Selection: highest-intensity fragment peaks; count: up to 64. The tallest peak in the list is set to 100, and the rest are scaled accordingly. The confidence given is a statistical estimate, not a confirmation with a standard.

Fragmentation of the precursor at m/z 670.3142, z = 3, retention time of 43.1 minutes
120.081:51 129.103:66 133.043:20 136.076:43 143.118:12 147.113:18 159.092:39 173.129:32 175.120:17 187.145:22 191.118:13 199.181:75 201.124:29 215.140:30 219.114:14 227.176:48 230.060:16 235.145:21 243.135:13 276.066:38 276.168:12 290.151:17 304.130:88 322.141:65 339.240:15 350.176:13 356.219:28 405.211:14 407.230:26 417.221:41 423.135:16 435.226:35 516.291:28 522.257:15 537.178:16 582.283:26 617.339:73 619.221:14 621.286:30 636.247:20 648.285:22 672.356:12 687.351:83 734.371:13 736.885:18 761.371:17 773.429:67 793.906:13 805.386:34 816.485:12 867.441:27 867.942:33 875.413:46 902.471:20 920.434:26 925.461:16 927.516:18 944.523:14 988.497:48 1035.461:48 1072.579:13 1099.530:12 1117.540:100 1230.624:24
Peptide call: C[Carbamidomethyl]DFNVPLKN[Deamidated]GEITDETR [99%]
Calculated mass: 2007.9208 Da; Mass error: -0.0 ppm; Intensity explained: 28%; Measured neutral mass: 2007.921 Da; Order not shown by the fragments: C1-D2, P6-L7, G10-E11, T13-D14
Explained peaks: 175.120 [y1]; 276.168 [y2]; 405.211 [y3]; 621.286 [y5]; 734.371 [y6]; 920.434 [y8]; 1035.461 [y9]; 582.283 [y10^2]; 687.351 [y12^2]; 736.885 [y13^2]; 793.906 [y14^2]; 867.441 [y15^2]; 276.066 [b2]; 423.135 [b3]; 537.178 [b4]; 636.247 [b5]; 619.221 [b5-NH3]; 133.043 [a1]; 339.240 [internal PLK]; 120.081 [imm(F)]; 867.942 [y15^2 13C]

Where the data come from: Sample details: organism: mouse cecal microbiota; treatment: 100% U-13C glucose labelling; medium: deoxygenated M9 medium with 0.3 g/L sodium thioglycolate; setting: anaerobic incubation. Protein cleavage by trypsin. Acquisition details: instrument Orbitrap Fusion Lumos, fragmentation HCD.